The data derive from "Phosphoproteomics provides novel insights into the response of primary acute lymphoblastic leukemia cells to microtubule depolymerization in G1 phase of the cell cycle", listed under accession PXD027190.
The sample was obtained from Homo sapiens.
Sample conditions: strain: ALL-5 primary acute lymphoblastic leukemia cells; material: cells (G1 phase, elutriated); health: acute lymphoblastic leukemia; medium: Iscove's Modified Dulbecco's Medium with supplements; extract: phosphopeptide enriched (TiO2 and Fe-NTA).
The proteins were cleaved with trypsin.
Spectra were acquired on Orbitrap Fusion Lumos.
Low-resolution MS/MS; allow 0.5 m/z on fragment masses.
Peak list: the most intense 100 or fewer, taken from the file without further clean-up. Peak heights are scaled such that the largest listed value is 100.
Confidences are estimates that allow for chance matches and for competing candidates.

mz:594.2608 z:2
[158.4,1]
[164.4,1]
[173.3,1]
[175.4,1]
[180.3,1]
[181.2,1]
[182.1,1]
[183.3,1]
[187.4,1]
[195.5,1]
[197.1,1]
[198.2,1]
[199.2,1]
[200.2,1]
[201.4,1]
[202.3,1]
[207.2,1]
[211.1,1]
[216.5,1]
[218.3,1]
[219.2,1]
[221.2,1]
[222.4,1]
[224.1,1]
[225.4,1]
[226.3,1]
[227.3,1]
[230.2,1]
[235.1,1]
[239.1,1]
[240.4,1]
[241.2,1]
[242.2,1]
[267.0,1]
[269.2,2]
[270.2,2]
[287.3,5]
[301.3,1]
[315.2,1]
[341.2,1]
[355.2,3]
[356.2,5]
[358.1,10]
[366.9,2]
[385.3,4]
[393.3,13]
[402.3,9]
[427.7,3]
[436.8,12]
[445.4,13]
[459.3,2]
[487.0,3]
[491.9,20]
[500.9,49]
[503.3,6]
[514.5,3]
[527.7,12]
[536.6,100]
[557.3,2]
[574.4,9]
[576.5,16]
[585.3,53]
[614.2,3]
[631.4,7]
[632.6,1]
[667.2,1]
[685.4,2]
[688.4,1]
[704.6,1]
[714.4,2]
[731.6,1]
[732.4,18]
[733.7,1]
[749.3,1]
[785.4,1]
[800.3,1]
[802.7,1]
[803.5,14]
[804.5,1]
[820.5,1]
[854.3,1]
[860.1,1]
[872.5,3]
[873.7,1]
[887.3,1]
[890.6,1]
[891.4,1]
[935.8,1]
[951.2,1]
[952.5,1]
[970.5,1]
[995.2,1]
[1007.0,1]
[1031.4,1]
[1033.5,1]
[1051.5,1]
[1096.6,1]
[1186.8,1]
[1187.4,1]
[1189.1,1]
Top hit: (tmt)-ASDAGTAS(ph)QA [99%]
Modifications: a TMT 6/10/11-plex tag on the N-terminus and phosphorylation on S8
Formula: C41[13C]4H76N12[15N]O22P
Theoretical neutral mass: 1186.5070 Da
Neutral mass: 1186.507 Da
Fragment annotation: 287.3 -> y3-H3PO4, 358.1 -> y4-H3PO4, 385.3 -> y3, 459.3 -> y5-H3PO4, 500.9 -> b9-H3PO4^2, 503.3 -> b3, 574.4 -> b4, 585.3 -> prec-H2O^2, 614.2 -> y6, 631.4 -> b5, 732.4 -> b6, 803.5 -> b7, 804.5 -> b7 iso1, 872.5 -> b8-H3PO4, 873.7 -> b8-H3PO4 iso1